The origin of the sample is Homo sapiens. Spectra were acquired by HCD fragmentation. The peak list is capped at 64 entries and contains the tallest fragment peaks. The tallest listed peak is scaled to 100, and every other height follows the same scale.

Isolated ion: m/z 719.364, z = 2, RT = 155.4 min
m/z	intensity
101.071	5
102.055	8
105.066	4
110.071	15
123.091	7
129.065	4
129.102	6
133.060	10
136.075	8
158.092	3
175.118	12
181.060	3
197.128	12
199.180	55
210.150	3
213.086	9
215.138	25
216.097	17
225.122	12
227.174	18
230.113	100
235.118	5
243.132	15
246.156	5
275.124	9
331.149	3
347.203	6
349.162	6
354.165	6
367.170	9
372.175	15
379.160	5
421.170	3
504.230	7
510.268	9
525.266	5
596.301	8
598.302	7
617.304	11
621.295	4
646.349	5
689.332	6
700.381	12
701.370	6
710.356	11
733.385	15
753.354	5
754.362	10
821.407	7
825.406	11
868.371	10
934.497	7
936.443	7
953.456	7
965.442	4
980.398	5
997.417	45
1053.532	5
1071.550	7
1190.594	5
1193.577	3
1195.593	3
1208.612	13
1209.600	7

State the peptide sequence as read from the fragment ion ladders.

In neutral form, the 2+ precursor at m/z 719.364 has a mass of 1436.713 Da.

The y-ion series, read from the C-terminus, with a start of 19.018 (water plus a proton):
y1 133.060: +114.042 = N
y2 230.113: +97.053 = P
y3 367.170: +137.057 = H
y4 504.230: +137.060 = H
y5 617.304: +113.074 = L/I
y6 754.362: +137.058 = H
y7 825.406: +71.044 = A
y8 953.456: +128.050 = Q
y10 1195.593: +242.137 = a gap that fits E + L/I, or K + N (order open)
From the final y ion to the whole peptide (MH+): 242.13 = a gap that fits E + L/I, or K + N (order open)

For the b series, read from the N-terminus and start from a proton (1.007):
b2 243.132: +242.125 = a gap that fits E + L/I, or K + N (order open)
b3 372.175: +129.043 = E
b? 821.407: +449.232 = an open gap
b? 934.497: +113.090 = L/I
b? 1071.550: +137.053 = H
b? 1208.612: +137.062 = H
Gap between the last b ion and the whole peptide (MH+, less water): 211.10 = a gap that fits N + P (order open)

Given the precursor mass, the b ion at 372.175 and the y ion at 953.456 break bonds that are 113.10 apart: L/I

The steps fix {242.125}ELQAHLHHPN, where a mass stands for residues that they leave open. L = Leu or Ile.

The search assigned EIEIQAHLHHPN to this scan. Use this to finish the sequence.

EI accounts for the 242.125 gap (calc. 242.127).
Total: 1436.716 Da calculated, 1436.713 Da from the precursor.

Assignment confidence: 99%
Peak assignments: 133.060 is y1, 230.113 is y2, 367.170 is y3, 504.230 is y4, 617.304 is y5, 754.362 is y6, 825.406 is y7, 953.456 is y8, 1195.593 is y10, 598.302 is y10++, 243.132 is b2, 372.175 is b3, 821.407 is b7, 934.497 is b8, 1071.550 is b9, 1208.612 is b10, 213.086 is y2-NH3, 349.162 is y3-H2O, 936.443 is y8-NH3, 525.266 is y9-NH3++, 225.122 is b2-H2O, 354.165 is b3-H2O, 1053.532 is b9-H2O, 1190.594 is b10-H2O, 102.055 is a1, 215.138 is a2, 710.356 is prec-H2O++, 235.118 is internal HP, 275.124 is internal HH, 101.071 is immonium Q, 110.071 is immonium H